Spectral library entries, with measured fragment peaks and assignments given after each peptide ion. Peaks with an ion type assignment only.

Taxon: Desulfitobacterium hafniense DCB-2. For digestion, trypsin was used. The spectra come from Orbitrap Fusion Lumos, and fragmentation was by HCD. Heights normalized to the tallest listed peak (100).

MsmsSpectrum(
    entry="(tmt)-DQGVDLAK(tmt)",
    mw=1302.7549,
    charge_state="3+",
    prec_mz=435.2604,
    ions={157.098: (1, "GV internal"), 201.124: (22, "DL-CO internal"), 215.104: (2, "VD internal"), 229.119: (3, "DL internal"), 230.171: (20, "cleaved tag"), 272.125: (1, "GVD internal"), 345.199: (21, "b1"), 359.251: (2, "y1-NH3"), 376.278: (66, "y1"), 445.264: (9, "a2"), 447.316: (92, "y2"), 456.232: (2, "b2-NH3"), 473.259: (32, "b2"), 502.286: (12, "a3"), 512.270: (1, "b3-H2O"), 513.254: (10, "b3-NH3"), 530.281: (100, "b3"), 560.401: (16, "y3"), 601.355: (16, "a4"), 612.323: (4, "b4-NH3"), 629.350: (14, "b4"), 657.417: (2, "y4-H2O"), 675.428: (18, "y4"), 726.366: (1, "b5-H2O"), 727.352: (2, "b5-NH3"), 744.377: (75, "b5"), 857.462: (1, "b6")}
)
Estimated confidence: 99%

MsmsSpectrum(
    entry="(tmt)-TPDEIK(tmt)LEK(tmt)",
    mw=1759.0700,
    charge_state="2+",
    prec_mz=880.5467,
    ions={213.088: (6, "PD internal"), 230.171: (100, "cleaved tag"), 303.224: (26, "a1"), 331.219: (45, "b1"), 376.277: (25, "y1"), 505.321: (15, "y2"), 543.300: (36, "b3"), 544.877: (5, "y5++"), 600.395: (10, "y3-H2O"), 609.399: (19, "y6++"), 618.405: (18, "y3"), 644.345: (7, "a4"), 672.343: (17, "b4"), 713.481: (7, "EIK(tmt)L internal"), 715.439: (25, "y8++"), 785.426: (12, "b5"), 812.474: (15, "PDEIK(tmt) internal"), 925.556: (8, "PDEIK(tmt)L internal"), 975.663: (24, "y4"), 1088.749: (9, "y5"), 1142.683: (22, "b6"), 1199.780: (6, "y6-H2O"), 1217.791: (29, "y6"), 1255.768: (8, "b7"), 1384.810: (13, "b8"), 1429.870: (48, "y8")}
)
Estimated confidence: 99%